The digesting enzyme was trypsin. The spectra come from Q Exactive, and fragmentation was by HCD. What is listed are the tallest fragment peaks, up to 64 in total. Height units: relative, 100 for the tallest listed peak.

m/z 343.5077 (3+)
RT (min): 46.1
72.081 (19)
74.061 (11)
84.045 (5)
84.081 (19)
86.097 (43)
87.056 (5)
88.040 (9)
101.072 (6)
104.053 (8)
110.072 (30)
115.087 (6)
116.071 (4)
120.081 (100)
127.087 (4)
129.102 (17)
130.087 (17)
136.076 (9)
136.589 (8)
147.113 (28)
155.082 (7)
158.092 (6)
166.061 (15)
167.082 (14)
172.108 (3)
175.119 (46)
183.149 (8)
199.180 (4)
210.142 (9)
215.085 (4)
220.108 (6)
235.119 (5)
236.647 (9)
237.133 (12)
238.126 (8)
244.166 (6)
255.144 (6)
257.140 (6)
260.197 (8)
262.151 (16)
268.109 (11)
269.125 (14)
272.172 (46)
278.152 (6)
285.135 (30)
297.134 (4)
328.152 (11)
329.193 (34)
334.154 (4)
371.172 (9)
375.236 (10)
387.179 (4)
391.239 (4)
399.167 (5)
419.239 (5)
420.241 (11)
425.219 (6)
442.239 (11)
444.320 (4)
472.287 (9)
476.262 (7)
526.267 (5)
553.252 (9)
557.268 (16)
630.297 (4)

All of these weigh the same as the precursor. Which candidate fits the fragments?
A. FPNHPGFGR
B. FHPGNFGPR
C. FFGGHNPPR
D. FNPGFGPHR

Best fit: B

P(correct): 0.99
Annotated peaks:
175.119 → y1 +R
272.172 → y2 +P
136.589 → y2++
329.193 → y3 +G
476.262 → y4 +F
285.135 → b2 +FH
220.108 → b4++ +PG
553.252 → b5 +N
158.092 → y1-NH3
255.144 → y2-NH3
630.297 → y6-NH3
257.140 → a2
127.087 → int PG-CO
155.082 → int PG
235.119 → int HP
269.125 → int PGN
87.056 → imm(N)
110.072 → imm(H)
120.081 → imm(F)